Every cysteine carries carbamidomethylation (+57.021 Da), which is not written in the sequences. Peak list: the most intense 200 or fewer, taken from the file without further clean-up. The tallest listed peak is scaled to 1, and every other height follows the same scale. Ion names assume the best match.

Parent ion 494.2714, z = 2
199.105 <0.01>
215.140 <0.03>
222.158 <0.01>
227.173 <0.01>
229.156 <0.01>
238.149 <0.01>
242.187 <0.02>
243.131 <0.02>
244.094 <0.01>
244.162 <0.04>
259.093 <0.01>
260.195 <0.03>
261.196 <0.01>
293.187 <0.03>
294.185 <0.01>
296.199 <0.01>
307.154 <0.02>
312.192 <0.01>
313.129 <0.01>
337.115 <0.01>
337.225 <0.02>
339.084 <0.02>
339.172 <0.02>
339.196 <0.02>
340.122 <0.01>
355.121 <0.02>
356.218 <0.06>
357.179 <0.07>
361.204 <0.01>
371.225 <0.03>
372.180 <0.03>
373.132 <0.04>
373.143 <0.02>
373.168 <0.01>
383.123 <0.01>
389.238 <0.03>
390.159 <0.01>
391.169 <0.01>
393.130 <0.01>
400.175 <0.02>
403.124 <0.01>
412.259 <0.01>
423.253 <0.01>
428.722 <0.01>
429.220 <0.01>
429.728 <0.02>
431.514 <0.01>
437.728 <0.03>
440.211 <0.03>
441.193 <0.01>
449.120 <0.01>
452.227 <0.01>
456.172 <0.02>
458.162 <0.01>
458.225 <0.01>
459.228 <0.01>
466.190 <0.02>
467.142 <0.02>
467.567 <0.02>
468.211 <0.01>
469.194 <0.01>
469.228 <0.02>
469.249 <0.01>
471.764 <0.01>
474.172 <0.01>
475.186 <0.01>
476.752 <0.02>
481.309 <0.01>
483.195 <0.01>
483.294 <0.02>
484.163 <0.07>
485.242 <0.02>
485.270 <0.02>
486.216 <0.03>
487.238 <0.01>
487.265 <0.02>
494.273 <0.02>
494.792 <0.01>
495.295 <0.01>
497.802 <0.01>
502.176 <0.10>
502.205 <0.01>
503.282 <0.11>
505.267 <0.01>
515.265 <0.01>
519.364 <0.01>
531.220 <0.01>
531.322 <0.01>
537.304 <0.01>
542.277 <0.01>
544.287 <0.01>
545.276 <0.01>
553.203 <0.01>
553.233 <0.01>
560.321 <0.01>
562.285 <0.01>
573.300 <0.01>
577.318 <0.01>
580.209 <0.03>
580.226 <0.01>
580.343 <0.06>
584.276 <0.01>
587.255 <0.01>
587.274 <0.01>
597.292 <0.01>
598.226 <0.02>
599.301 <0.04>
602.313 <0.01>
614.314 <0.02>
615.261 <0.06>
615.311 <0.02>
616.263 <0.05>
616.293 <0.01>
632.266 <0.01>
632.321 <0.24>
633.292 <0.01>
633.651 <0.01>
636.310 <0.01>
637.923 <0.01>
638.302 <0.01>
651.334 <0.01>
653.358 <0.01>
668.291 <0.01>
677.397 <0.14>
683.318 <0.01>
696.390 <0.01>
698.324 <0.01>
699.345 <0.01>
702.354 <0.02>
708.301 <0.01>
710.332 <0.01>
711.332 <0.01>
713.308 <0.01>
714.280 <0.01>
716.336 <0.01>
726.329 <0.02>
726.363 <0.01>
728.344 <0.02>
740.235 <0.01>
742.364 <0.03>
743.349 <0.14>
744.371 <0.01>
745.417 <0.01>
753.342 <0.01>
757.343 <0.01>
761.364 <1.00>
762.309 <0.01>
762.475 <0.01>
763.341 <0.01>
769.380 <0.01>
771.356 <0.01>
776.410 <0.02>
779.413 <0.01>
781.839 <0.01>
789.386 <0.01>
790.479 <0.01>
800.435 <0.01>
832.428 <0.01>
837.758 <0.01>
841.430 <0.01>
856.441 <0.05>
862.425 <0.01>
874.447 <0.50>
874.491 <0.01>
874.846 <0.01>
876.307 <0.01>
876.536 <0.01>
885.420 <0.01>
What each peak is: y(6) = 761.364, y(7) = 874.447, y(5) = 632.321, y(6)-H2O = 743.349, y(4) = 503.282, internal-EENE = 502.176, b(3) = 356.218, y(7)-H2O = 856.441, b(5) = 599.301, internal-EEN = 373.132, y(2) = 260.195, y(3) = 389.238, y(3)-H2O = 371.225, y(7)++ = 437.728, internal-LE-CO = 215.140, y(6)-H2O++ = 372.180, internal-LEEN = 486.216, internal-EEN-H2O = 355.121, y(5)-H2O = 614.314, b(6) = 728.344, parent-H2O++ = 485.270, internal-LE = 243.131, y(2)-H2O = 242.187, parent++ = 494.273, y(5)-H2O 13C = 615.311, y(2) 13C = 261.196, y(7)-H2O++ = 428.722, y(7)-H2O++ 13C = 429.220, b(2) = 227.173, internal-EE = 259.093, b(6)-H2O = 710.332, internal-EN = 244.094, b(7) = 841.430
Sequences that fit:
1) ILEENELK [99%]
Modifications: none | Molecular formula: C43H74N10O16 | Calculated monoisotopic mass: 986.5284 Da | Precursor mass error: -0.2 ppm | Matched intensity: 59% | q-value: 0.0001 | From protein: RNA polymerase-associated protein CTR9 (CTR9, P89105) | Position in protein: 916-923 | Precursor neutral mass: 986.528 Da

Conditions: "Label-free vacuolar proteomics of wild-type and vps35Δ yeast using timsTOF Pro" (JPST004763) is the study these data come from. Source species: Saccharomyces cerevisiae. Recorded for this sample: strain: BY4741; material: isolated vacuoles; genotype: vps35 deletion; time: stationary phase. enzyme=trypsin. Spectra were acquired on timsTOF Pro.